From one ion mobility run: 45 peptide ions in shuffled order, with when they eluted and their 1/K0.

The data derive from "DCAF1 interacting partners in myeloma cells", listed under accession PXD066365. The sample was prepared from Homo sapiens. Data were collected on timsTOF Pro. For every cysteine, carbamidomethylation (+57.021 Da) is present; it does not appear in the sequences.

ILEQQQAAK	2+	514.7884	46.4	0.836
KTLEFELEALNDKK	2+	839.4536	102.2	1.066
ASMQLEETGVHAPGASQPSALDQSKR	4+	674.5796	58.5	0.944
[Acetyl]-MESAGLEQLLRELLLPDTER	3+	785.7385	118.9	1.008
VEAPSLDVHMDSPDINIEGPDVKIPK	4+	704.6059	91.8	0.957
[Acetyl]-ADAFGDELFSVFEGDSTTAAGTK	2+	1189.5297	117.0	1.308
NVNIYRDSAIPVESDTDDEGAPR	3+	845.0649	68.9	0.911
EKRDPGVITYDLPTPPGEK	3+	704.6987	67.3	0.855
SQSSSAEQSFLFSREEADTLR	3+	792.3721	77.7	0.976
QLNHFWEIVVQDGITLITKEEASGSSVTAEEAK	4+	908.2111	114.7	1.068
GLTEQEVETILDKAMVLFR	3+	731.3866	115.8	0.871
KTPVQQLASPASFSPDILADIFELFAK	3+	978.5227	118.9	1.043
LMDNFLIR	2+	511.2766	83.7	0.840
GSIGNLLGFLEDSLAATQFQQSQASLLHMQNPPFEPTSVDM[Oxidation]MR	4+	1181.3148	118.3	1.202
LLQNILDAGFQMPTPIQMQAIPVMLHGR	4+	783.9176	112.6	1.014
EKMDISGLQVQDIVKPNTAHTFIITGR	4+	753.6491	90.9	0.973
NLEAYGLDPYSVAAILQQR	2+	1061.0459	108.1	1.192
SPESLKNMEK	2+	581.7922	31.8	0.891
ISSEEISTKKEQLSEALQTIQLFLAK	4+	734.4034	108.8	0.964
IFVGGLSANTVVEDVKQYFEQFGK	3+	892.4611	115.2	1.048
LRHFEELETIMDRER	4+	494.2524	70.3	0.807
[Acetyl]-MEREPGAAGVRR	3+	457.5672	37.1	0.785
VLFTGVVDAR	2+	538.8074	70.8	0.870
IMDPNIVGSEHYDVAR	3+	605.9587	67.5	0.904
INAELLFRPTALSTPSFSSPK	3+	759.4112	95.3	0.945
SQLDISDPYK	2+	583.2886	60.1	0.884
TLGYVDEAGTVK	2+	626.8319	55.4	0.931
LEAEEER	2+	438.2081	44.2	0.770
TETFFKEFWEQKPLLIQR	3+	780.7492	98.6	0.950
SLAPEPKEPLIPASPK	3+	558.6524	63.5	0.866
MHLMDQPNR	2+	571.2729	37.8	0.867
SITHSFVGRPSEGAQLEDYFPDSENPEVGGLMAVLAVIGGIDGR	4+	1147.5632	117.9	1.174
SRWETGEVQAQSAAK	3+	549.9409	40.2	0.799
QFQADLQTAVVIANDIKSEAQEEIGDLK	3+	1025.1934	115.1	1.017
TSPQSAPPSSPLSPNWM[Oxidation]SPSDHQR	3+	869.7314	69.8	1.029
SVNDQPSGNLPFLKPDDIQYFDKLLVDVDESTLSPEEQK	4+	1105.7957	114.3	1.012
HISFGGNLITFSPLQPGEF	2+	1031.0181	109.6	1.168
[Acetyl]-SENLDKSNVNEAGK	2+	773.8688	39.5	0.985
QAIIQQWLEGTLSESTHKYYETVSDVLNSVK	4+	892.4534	116.0	1.059
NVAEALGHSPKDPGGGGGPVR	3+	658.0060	44.9	0.889
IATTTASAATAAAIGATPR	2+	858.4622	66.9	1.059
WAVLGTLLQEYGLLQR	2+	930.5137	114.1	1.156
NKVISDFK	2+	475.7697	33.3	0.816
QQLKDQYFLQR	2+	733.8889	53.5	0.996
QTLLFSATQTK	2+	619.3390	62.1	0.929